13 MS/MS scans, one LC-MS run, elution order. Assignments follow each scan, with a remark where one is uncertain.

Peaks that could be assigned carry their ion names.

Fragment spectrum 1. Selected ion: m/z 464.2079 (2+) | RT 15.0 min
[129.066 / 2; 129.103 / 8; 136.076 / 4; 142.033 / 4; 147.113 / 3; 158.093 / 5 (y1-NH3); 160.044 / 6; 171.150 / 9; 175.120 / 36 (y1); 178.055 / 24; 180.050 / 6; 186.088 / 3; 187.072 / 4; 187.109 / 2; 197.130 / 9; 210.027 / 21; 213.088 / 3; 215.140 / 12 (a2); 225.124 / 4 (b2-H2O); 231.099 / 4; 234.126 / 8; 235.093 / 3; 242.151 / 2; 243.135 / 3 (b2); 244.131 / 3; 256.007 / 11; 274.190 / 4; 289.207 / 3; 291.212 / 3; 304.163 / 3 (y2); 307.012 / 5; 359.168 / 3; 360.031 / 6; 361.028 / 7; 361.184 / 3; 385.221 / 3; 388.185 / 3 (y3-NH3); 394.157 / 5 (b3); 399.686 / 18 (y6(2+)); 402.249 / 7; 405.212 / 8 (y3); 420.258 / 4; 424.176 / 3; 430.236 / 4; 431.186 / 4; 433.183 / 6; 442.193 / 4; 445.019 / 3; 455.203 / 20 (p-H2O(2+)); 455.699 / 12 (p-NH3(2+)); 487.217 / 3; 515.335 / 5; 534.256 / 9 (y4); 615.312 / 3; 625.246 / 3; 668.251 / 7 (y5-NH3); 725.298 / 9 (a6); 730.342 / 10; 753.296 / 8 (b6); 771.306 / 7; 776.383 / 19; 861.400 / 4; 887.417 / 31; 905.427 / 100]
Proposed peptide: EIEETER plus a sodium ion in place of a proton (+21.982 Da), site not determined (0.90)
Protein's organism: Homo sapiens

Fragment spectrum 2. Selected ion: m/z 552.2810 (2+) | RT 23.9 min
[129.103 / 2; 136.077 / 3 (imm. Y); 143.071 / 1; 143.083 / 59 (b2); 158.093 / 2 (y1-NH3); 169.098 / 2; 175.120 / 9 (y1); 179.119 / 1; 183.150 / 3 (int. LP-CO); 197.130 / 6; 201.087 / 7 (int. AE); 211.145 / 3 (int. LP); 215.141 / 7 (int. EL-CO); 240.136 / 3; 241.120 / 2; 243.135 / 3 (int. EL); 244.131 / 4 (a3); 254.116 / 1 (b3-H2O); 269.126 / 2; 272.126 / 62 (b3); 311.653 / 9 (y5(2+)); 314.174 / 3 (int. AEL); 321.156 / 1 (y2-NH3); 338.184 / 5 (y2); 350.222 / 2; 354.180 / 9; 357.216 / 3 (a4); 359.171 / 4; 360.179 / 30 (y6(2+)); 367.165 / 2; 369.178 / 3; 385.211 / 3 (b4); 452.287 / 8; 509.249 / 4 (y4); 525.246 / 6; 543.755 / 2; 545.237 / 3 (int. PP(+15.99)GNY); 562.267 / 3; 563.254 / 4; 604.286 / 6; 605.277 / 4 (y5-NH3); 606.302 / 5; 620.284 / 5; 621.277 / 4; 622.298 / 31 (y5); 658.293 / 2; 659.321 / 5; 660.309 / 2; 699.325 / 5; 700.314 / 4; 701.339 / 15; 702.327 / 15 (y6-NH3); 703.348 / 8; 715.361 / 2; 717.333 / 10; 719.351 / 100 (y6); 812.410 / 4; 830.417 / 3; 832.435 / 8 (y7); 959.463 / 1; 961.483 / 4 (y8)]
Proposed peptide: AAELPP(+15.99)GNYR (0.70) or anything else (0.30)

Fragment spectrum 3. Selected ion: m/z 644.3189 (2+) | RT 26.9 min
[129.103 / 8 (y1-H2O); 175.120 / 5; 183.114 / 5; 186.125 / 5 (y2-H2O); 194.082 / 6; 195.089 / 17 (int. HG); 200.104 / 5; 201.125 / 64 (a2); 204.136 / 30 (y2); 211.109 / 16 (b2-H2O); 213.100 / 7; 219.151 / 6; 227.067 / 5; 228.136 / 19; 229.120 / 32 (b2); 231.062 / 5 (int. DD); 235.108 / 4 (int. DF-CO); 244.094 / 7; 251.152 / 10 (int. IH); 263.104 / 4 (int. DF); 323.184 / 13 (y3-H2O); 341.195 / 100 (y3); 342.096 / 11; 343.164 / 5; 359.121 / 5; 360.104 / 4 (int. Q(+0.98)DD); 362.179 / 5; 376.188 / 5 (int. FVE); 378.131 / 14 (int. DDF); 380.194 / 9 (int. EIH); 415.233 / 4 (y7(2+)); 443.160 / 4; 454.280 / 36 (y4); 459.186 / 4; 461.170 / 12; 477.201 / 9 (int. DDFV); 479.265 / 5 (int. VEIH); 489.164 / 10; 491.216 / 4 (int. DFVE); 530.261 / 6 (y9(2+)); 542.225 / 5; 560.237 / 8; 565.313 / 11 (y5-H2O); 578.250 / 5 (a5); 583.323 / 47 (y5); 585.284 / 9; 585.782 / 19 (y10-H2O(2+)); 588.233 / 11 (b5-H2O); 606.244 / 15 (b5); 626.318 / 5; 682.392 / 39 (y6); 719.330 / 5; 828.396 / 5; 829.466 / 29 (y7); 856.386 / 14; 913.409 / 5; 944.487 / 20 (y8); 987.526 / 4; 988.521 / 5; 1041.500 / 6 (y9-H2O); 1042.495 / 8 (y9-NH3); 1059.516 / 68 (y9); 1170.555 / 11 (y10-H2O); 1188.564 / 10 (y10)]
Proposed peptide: VQ(+0.98)DDFVEIHGK (0.95)
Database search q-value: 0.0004
Protein's organism: Homo sapiens

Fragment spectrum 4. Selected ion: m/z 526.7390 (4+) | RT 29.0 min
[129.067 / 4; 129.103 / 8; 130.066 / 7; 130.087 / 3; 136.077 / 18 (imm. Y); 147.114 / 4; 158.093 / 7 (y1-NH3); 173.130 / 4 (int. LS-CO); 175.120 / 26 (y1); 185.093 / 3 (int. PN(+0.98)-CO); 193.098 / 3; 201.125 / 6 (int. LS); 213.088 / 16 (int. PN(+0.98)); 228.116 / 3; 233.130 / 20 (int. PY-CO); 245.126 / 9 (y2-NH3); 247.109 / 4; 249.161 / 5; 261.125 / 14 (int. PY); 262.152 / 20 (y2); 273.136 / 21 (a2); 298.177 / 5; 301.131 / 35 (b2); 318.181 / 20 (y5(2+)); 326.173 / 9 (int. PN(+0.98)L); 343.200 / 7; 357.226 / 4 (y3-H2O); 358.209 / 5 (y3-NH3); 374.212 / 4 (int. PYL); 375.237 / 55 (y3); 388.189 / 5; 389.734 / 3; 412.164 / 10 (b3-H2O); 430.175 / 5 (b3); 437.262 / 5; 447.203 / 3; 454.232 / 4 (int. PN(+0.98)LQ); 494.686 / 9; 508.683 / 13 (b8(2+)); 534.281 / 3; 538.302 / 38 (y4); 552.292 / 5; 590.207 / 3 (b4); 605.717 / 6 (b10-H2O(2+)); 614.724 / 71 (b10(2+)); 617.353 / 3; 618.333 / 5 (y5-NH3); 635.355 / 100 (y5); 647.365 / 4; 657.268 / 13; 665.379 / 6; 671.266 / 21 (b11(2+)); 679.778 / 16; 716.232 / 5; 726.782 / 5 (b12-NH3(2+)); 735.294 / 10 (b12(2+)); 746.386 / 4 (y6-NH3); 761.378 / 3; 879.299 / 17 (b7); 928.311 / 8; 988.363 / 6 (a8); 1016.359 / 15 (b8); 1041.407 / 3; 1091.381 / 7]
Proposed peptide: HYEC(+57.02)SSDHPN(+0.98)LQPYLSR (0.95)
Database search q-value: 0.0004
Protein's organism: Homo sapiens

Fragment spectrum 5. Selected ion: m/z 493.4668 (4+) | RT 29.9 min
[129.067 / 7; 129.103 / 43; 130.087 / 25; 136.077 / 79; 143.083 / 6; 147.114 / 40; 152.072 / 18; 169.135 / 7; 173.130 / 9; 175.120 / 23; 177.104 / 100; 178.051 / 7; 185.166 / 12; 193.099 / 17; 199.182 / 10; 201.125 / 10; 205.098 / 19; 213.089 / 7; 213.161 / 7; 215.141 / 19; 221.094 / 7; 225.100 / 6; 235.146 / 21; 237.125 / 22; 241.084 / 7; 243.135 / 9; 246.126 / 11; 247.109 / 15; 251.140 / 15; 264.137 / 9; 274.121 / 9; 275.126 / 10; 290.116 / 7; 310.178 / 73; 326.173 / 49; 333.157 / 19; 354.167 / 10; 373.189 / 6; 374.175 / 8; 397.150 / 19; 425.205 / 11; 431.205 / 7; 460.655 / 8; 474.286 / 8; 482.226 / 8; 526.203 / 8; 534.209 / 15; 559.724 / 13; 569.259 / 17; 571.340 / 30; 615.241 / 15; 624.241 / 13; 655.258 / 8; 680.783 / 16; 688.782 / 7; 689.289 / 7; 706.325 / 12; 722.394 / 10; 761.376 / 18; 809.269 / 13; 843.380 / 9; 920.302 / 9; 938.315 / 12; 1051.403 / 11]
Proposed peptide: unidentified

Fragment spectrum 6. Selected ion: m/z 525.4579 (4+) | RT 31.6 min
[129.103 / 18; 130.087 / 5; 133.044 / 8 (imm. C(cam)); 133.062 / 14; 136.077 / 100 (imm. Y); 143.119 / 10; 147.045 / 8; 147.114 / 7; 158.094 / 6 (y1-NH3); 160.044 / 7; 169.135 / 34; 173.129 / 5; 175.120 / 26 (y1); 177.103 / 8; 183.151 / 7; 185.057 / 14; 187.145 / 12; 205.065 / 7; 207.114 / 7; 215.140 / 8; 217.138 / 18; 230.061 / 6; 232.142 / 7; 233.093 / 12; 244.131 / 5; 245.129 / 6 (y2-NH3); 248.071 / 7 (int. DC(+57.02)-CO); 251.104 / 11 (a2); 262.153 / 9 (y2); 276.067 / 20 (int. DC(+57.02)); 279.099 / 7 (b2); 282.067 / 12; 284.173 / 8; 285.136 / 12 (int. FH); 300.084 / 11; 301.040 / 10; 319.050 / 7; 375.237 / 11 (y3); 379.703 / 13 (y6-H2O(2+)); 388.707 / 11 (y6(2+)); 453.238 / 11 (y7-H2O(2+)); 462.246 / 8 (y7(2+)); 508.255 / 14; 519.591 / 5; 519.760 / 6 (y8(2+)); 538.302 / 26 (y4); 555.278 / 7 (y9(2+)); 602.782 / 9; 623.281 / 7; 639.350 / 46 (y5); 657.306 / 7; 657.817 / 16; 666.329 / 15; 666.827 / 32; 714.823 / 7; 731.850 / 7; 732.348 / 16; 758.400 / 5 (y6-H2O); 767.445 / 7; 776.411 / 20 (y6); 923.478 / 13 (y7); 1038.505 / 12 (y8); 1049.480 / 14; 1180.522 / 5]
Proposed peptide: YDC(+57.02)DC(+57.02)DC(+57.02)ADFHTYLSR selected as M+1 (0.90)
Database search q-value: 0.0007
Protein's organism: Homo sapiens

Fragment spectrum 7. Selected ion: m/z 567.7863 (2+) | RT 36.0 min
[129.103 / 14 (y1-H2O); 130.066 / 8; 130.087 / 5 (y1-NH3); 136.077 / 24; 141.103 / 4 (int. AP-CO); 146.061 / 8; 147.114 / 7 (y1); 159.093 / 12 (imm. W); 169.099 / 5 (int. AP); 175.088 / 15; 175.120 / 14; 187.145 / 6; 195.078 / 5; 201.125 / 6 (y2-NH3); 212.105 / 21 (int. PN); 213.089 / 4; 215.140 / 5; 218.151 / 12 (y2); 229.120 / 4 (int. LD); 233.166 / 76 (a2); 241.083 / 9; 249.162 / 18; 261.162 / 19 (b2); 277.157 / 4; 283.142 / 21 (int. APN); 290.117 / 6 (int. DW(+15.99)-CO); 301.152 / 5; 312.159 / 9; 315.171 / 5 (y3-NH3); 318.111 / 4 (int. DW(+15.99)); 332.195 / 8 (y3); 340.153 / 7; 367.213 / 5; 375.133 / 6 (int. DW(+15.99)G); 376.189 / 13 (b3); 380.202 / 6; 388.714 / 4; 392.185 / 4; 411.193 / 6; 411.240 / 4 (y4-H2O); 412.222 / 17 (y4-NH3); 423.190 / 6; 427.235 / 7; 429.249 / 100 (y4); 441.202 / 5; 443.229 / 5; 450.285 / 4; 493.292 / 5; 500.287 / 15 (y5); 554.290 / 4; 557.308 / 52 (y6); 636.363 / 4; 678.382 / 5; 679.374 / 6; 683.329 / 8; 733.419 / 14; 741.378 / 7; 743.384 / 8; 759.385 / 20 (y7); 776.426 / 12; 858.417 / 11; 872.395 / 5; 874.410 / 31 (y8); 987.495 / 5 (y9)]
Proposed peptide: FLDW(+15.99)GAPNAK (0.75) or anything else (0.25)

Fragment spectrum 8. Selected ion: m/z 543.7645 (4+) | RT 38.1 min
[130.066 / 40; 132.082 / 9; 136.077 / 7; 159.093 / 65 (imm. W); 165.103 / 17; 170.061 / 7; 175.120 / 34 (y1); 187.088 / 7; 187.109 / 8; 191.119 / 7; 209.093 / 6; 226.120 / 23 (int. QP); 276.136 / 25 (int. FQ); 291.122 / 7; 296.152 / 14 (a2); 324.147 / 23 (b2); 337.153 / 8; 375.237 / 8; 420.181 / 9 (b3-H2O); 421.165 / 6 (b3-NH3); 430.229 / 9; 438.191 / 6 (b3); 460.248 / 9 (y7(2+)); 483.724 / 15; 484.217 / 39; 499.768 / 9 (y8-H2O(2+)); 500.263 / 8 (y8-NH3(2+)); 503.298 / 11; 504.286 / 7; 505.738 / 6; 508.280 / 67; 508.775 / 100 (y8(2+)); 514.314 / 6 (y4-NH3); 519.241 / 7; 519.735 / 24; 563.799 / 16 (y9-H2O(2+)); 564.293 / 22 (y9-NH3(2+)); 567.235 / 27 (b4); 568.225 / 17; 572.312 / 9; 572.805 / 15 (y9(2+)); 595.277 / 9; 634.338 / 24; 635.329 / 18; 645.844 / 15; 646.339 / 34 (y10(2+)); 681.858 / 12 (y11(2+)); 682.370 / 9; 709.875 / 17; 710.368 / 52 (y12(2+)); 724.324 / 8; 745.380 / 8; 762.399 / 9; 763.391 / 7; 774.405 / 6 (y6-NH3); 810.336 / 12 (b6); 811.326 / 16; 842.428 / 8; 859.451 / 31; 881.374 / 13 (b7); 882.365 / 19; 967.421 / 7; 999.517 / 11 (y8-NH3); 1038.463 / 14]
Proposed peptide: HWNEWGAFQPQMQ(+0.98)SLRR (0.80) or HWNEWGAFQPQ(+0.98)MQSLRR (0.20)
Localization is not certain.
Protein's organism: Homo sapiens

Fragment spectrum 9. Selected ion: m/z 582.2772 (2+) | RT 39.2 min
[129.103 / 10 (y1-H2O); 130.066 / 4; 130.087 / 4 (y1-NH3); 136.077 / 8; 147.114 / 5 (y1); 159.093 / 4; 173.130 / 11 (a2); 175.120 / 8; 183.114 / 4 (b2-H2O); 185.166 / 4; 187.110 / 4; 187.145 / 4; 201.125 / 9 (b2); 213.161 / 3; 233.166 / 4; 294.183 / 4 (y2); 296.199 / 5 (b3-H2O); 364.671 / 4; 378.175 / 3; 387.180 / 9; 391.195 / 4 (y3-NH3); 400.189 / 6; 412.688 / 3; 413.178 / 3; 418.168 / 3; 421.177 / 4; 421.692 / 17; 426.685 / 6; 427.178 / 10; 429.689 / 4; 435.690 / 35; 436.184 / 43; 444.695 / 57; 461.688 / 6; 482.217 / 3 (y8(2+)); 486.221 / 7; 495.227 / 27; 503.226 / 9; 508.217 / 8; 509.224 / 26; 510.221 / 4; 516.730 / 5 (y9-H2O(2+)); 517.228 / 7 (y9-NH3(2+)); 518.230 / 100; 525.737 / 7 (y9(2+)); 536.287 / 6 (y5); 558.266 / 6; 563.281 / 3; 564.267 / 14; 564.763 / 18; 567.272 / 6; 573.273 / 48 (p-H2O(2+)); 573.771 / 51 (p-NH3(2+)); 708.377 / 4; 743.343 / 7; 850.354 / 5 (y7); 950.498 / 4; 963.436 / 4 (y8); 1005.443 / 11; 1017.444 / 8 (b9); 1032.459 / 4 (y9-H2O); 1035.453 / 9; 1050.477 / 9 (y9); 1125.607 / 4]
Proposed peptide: ISLFEGANFK plus a calcium ion in place of two protons (+37.947 Da), site not determined (0.90)
Protein's organism: Homo sapiens

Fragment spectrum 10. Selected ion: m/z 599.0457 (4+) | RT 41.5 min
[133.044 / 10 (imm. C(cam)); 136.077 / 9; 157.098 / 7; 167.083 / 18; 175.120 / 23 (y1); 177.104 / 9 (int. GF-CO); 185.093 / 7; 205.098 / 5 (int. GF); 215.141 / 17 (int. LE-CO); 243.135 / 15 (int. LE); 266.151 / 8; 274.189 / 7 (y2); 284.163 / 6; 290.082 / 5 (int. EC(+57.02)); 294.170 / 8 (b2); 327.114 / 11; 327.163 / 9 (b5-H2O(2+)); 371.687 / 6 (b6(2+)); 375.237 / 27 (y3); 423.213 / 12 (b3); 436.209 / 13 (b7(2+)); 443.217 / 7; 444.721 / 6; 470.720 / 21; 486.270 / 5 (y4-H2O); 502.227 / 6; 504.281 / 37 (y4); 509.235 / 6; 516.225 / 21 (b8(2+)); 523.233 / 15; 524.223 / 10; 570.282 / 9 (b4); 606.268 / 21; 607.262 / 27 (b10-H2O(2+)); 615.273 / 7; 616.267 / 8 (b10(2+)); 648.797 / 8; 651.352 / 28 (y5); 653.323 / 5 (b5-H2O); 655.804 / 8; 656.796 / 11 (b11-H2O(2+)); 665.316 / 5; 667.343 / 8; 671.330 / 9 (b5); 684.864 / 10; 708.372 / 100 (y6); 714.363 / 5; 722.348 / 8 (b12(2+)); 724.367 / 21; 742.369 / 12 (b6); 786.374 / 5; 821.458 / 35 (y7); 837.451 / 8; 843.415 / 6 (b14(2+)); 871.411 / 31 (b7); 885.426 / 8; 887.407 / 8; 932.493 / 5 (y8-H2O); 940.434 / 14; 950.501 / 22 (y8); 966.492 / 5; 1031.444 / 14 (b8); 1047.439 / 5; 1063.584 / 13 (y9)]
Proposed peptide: RHEFTAEC(+57.02)P(+15.99)SVLELGFETVR (0.75) or anything else (0.25)

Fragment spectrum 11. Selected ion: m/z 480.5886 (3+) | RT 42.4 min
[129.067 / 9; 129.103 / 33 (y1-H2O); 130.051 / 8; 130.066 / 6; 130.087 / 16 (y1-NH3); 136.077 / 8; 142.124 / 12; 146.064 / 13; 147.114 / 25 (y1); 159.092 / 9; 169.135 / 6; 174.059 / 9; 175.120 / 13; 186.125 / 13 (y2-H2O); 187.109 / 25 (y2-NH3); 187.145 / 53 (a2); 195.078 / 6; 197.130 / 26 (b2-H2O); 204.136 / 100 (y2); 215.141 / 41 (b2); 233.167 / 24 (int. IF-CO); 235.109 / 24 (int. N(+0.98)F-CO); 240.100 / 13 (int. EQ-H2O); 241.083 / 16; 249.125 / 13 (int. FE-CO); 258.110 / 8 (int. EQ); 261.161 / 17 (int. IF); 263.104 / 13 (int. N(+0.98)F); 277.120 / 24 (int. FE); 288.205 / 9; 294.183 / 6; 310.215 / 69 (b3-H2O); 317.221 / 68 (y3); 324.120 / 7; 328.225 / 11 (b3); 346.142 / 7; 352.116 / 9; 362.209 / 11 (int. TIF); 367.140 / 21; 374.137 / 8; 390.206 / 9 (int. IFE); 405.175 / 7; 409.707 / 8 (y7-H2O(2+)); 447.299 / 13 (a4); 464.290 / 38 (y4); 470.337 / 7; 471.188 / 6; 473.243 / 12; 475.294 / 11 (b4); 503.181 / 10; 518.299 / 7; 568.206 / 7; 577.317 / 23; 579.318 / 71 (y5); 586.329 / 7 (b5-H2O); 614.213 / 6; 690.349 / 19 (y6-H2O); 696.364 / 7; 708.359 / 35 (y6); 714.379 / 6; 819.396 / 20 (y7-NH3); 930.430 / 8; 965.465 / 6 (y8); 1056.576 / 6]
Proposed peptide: LTIFEQEN(+0.98)FLGK (0.99)
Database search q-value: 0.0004
Protein's organism: Homo sapiens

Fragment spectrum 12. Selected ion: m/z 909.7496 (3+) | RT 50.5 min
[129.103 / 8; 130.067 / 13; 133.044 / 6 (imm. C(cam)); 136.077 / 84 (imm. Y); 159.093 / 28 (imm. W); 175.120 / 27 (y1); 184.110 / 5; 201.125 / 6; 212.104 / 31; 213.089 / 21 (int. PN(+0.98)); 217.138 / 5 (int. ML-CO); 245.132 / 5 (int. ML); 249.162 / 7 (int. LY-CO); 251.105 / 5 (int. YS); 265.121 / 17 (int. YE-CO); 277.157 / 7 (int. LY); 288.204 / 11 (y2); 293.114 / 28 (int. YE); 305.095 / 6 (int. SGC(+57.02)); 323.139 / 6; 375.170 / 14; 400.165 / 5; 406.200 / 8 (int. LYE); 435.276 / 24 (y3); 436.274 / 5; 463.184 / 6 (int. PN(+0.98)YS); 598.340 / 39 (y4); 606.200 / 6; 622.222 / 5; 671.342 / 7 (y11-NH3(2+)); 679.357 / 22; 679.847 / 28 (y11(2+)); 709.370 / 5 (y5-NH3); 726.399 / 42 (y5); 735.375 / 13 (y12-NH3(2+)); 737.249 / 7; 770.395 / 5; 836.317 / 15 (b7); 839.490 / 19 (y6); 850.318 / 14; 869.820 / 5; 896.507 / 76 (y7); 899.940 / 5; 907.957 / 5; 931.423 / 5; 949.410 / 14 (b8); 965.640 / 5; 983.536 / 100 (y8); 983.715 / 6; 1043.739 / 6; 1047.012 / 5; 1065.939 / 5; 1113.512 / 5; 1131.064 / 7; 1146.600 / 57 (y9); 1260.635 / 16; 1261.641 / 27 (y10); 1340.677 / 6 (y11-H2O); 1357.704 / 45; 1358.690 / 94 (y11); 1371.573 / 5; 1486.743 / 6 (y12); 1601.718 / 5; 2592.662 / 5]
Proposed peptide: VDSGC(+57.02)WMLYEQPN(+0.98)YSGLQYFLR (0.70) or VDSGC(+57.02)WMLYEQ(+0.98)PNYSGLQYFLR (0.30)
Localization is not certain.
Protein's organism: Homo sapiens

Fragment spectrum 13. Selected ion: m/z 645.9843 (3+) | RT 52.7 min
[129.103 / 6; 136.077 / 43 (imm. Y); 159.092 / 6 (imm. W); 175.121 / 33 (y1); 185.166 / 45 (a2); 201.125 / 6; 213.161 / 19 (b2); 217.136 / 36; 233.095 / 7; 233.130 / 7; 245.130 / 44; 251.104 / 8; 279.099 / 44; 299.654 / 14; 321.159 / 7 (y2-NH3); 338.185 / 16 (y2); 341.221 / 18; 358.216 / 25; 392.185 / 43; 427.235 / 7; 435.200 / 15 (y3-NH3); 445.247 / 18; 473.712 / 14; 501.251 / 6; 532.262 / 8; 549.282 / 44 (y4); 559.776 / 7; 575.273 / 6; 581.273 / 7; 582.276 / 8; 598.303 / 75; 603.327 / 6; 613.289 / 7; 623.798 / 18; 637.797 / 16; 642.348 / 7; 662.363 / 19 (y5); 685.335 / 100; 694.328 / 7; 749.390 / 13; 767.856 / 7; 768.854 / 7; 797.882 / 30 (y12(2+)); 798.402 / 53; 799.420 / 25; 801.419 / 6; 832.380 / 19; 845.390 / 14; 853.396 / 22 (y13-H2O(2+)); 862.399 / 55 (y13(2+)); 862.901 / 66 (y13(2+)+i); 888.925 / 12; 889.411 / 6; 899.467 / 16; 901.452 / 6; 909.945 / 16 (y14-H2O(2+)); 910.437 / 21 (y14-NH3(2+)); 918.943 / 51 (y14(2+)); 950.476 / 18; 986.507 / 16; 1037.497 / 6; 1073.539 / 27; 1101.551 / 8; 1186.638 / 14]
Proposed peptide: VLEGVWIFYELPNYR with a calcium ion in place of two protons (+37.947 Da); the site is not settled (0.90)
Protein's organism: Homo sapiens

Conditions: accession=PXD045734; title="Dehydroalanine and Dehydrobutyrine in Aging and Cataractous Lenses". The sample was taken from Homo sapiens. The study quantifies dehydroalanine and dehydrobutyrine modifications on human lens proteins as a function of donor age and age-related nuclear cataract. Lenses from donors of different age groups, with or without cataract, were dissected into regions and fractionated by solubility before label-free proteomics. Sample conditions: material: lens fiber cells; extract: urea-insoluble fraction. Proteolysis: trypsin. MS/MS on Q Exactive, fragmentation by HCD.